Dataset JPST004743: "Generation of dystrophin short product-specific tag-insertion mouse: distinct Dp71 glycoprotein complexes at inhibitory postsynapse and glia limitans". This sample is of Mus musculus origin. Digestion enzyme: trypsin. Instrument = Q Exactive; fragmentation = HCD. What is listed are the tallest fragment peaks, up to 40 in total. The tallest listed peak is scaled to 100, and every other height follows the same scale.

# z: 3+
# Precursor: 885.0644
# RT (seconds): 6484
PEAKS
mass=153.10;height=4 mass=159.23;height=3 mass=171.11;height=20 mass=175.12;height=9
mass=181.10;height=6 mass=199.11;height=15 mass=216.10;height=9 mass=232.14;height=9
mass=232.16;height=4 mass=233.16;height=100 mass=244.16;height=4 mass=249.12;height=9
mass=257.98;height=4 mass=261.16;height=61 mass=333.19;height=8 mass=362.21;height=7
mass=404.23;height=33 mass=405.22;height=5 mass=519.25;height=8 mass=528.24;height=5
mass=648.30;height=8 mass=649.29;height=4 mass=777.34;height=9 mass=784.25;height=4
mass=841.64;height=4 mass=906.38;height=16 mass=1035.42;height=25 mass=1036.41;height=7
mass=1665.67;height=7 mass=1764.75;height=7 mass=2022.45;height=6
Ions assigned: [(175.12, "y(1)"), (232.14, "y(2)"), (333.19, "y(3)"), (404.23, "y(4)"), (519.25, "y(5)"), (648.30, "y(6)"), (777.34, "y(7)"), (906.38, "y(8)"), (1035.42, "y(9)"), (1665.67, "y(14)"), (1764.75, "y(15)"), (261.16, "b(2)"), (362.21, "b(3)"), (233.16, "a(2)"), (171.11, "int TP-CO"), (181.10, "int TP-H2O"), (199.11, "int TP"), (216.10, "int TN"), (249.12, "int FT"), (528.24, "int PTNSQ")]
Putative peptide: LFTPTNSQVEEEDKEEEEN[+0.9840]ATGR
ID confidence: confident, 99%
Monoisotopic mass: 2652.1675 Da
Precursor mass error: +1.5 ppm
Bonds covered: 13 of 22
Protein: Rab11 family-interacting protein 5 (Rab11fip5, Q6ZQ33)
Position in protein: 919-941